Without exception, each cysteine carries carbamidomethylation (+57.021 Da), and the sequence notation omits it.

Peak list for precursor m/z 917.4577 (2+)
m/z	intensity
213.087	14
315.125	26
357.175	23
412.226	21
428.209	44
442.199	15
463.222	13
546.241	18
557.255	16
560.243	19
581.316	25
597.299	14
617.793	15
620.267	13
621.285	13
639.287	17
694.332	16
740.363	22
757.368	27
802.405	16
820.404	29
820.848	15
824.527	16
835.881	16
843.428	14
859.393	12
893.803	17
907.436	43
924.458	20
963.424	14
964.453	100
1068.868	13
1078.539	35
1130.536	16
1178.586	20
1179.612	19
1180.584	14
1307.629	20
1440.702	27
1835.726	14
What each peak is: -
Candidate: no reliable match
Precursor neutral mass: 1832.901 Da

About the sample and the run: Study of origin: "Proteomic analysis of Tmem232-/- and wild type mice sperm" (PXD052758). The biological source of the sample is Mus musculus. Proteins were cut into peptides with trypsin. Tandem mass spectra were obtained on timsTOF Pro. The peak lists were processed by MaxQuant, which moves fragments of known charge to their 1+ m/z.